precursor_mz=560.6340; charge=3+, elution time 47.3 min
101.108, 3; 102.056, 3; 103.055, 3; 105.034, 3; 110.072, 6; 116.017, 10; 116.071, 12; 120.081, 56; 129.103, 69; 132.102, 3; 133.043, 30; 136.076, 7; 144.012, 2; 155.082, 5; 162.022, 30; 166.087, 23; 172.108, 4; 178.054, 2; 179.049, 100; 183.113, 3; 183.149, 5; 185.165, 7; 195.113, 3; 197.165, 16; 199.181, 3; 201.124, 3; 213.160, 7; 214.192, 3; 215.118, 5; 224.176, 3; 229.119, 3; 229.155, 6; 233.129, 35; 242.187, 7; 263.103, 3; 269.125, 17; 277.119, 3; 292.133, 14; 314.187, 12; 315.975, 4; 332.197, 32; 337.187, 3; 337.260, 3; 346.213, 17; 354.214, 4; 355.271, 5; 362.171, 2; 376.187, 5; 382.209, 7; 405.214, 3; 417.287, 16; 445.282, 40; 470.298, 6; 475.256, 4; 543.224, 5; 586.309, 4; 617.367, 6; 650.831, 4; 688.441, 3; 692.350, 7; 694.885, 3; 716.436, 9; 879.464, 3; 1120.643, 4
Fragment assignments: y1 +C[+57.0215] = 179.049, y2 +L = 292.133, b2 +KI = 242.187, b3 +I = 355.271, b4 +D = 470.298, b5 +F = 617.367, b6 +V = 716.436, b9 +KFE = 1120.643, b12²⁺ +PGN = 694.885, y5-NH3 = 543.224, b2-H2O = 224.176, b3-H2O = 337.260, a1 = 101.108, a2 = 214.192, a6 = 688.441, internal PGN = 269.125, internal DFV = 362.171, internal IDF = 376.187, internal PGNL = 382.209, internal KFE = 405.214, internal IDFV = 475.256, imm. E = 102.056, imm. F = 120.081, imm. C(cam) = 133.043
Rank 1: KIIDFVKFEPGNLC[+57.0215]
How sure: 99%
Modified residues: carbamidomethylation on C14 | Elemental formula: C78H122N18O21S | Calculated mass: 1678.8753 Da | Precursor mass error: +2.9 ppm | Cleavages seen: 8 of 13 | Order not fixed by the main ion series: K1-I2, K7-E9, P10-N12

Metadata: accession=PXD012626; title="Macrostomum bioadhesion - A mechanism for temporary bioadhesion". This one is from Macrostomum lignano. Sample conditions: strain: DV1; material: tail tissue; extract: deglycosylated. Proteolysis was carried out with Lys-N. Setup: Q Exactive, HCD.